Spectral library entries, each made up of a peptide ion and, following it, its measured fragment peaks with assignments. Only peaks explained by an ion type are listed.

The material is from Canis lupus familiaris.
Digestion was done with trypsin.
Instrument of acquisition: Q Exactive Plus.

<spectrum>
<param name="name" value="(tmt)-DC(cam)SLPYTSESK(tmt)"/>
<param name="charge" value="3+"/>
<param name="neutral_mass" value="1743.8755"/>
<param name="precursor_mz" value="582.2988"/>
<masses>102.055 136.076 230.170 344.161 345.198 362.171 376.276 463.307 477.235 505.228 511.770 564.264 574.249 574.339 592.259 592.351 661.370 677.348 679.382 687.333 705.343 762.425 780.429 802.398 925.487 937.465 943.491 965.459 1040.551</masses>
<heights>8 23 88 13 11 9 55 75 6 20 6 26 21 8 80 28 6 44 42 8 100 5 28 4 5 6 7 9 5</heights>
<annotation>"E immonium" "Y immonium" "tag ion" "int PYT-H2O" "b1" "int PYT" "y1" "y2" "a2" "b2" "y7-H2O^2" "a3" "b3-H2O" "y3-H2O" "b3" "y3" "y4-H2O" "a4" "y4" "b4-H2O" "b4" "y5-H2O" "y5" "b5" "y6-H2O" "a6" "y6" "b6" "y7"</annotation>
</spectrum>
Match confidence: almost certain, 99%

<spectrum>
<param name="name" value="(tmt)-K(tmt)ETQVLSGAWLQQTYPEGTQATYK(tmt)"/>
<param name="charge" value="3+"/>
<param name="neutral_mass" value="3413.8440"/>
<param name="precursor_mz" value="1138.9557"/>
<masses>101.072 136.075 159.091 227.102 230.170 257.123 284.123 376.275 402.175 473.293 522.828 539.339 579.366 587.424 603.315 612.326 622.881 623.384 640.386 642.387 651.392 686.913 693.853 711.421 716.460 779.949 836.495 839.471 900.526 940.523 945.571 964.539 997.558 1006.070 1015.067 1044.643 1088.101 1096.615 1157.725 1205.620 1223.645 1244.751 1344.823 1372.817 1386.714 1487.735 1558.876</masses>
<heights>7 12 33 8 32 7 9 32 5 11 21 23 21 4 4 15 9 10 21 8 37 80 7 23 6 34 25 13 18 6 10 12 25 19 11 15 5 4 13 5 100 9 5 29 18 14 13</heights>
<annotation>"Q immonium" "Y immonium" "W immonium" "int PE" "tag ion" "int QQ" "int PEG" "y1" "int SGAW" "b4^2" "b5^2" "y2" "b6^2" "b1" "y9-H2O^2" "y9^2" "b7^2" "b7^2 iso1" "y3" "b8-H2O^2" "b8^2" "b9^2" "y10^2" "y4" "b2" "b10^2" "b11^2" "y5" "b12^2" "y6" "b4" "b13^2" "y7" "b14-H2O^2" "b14^2" "b5" "b15-NH3^2" "b15^2" "b6" "y9-H2O" "y9" "b7" "a9" "b9" "y10" "y11" "b10"</annotation>
</spectrum>
Match confidence: almost certain, 99%

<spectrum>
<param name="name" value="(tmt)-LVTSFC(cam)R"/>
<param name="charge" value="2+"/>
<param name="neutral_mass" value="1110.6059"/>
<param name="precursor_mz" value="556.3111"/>
<masses>112.087 120.081 133.043 158.092 175.119 230.170 315.258 318.122 343.254 442.322 465.191 543.372 612.397 630.401 670.292 769.365 777.471</masses>
<heights>8 86 22 9 35 100 10 11 14 10 4 5 10 12 5 10 8</heights>
<annotation>"R-NH3 immonium" "F immonium" "C(cam) immonium" "y1-NH3" "y1" "tag ion" "a1" "y2-NH3" "b1" "b2" "y3-NH3" "b3" "b4-H2O" "b4" "y5" "y6" "b5"</annotation>
</spectrum>
Match confidence: almost certain, 98%

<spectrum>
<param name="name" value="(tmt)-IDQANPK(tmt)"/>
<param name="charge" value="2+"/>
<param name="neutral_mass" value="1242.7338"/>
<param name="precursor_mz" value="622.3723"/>
<masses>101.072 230.170 315.259 343.254 376.275 458.281 473.328 558.345 586.341 587.370 613.863 629.381 657.377 658.401 743.425 769.441 771.419 786.463 901.496</masses>
<heights>5 100 9 11 28 28 32 3 8 7 7 3 8 6 4 3 16 6 6</heights>
<annotation>"Q immonium" "tag ion" "a1" "b1" "y1" "b2" "y2" "a3" "b3" "y3" "p-NH3^2" "a4" "b4" "y4" "a5" "y5-NH3" "b5" "y5" "y6"</annotation>
</spectrum>
Match confidence: almost certain, 99%

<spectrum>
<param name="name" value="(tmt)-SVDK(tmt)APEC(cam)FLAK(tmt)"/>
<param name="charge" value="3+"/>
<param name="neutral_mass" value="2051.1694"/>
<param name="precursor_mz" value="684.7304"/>
<masses>102.055 120.081 133.043 230.170 289.208 298.139 317.202 376.276 444.781 447.312 480.300 531.297 547.305 560.399 673.362 678.721 707.465 746.895 761.450 803.441 838.962 867.491 959.593 1093.593 1164.624</masses>
<heights>6 19 6 100 4 8 7 44 10 20 13 23 3 10 11 7 7 10 10 7 3 7 3 14 5</heights>
<annotation>"E immonium" "F immonium" "C(cam) immonium" "tag ion" "a1" "int APE" "b1" "y1" "b4^2" "y2" "b5^2" "b3" "y7^2" "y3" "b8^2" "p-H2O^3" "y4" "b9^2" "y9^2" "b10^2" "b11^2" "y5" "b5" "y7" "y8"</annotation>
</spectrum>
Match confidence: almost certain, 99%

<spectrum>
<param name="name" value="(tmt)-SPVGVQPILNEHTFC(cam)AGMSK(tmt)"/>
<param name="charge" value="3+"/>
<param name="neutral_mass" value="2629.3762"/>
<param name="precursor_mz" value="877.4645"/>
<masses>101.071 110.072 133.043 157.097 169.133 183.149 197.128 211.144 221.103 228.134 230.170 239.113 244.093 249.099 254.149 267.109 285.155 289.207 317.202 324.228 339.203 353.217 357.178 363.141 376.276 381.152 438.269 463.308 481.276 482.199 485.329 513.323 567.311 570.345 594.349 625.304 634.309 641.419 651.370 669.413 704.375 722.407 742.406 750.923 755.854 769.478 792.440 797.471 801.446 812.392 865.970 871.464 882.437 894.522 908.950 917.460 954.997 979.615 990.510 1007.607 1019.031 1029.504 1120.691 1130.553 1157.596 1234.743 1267.621 1363.779 1396.649 1510.684</masses>
<heights>13 95 3 4 9 32 5 14 10 8 80 16 5 5 8 8 4 17 48 6 4 5 4 4 23 6 6 27 8 3 8 20 8 46 10 9 13 14 45 53 3 37 4 14 3 9 8 100 14 3 5 19 40 4 3 8 3 6 4 22 3 41 11 36 5 8 12 16 5 6</heights>
<annotation>"Q immonium" "H immonium" "C(cam) immonium" "int VG" "int PV-CO" "int PI-CO" "int PV" "int PI" "int HT-H2O" "int VQ" "tag ion" "int HT" "int NE" "int EH-H2O" "int PVG" "int EH" "int GVQ" "a1" "b1" "int PIL" "int QPI" "int PVGV" "int LNE" "int NEH-H2O" "y1" "int NEH" "int VQPI" "y2" "int PVGVQ" "int NEHT" "a3" "b3" "int PILNE" "b4" "y3" "y9-H2O^2" "y9^2" "a5" "y4" "b5" "int PILNEH" "y5" "b12-NH3^2" "b12^2" "y11^2" "a6" "b13-H2O^2" "b6" "b13^2" "y12^2" "b14-H2O^2" "p-H2O^3" "y6" "b7" "y14-NH3^2" "y14^2" "b15^2" "a8" "b16^2" "b8" "b17^2" "y7" "b9" "y8" "y19^2" "b10" "y9" "b11" "y10" "y11"</annotation>
</spectrum>
Match confidence: almost certain, 99%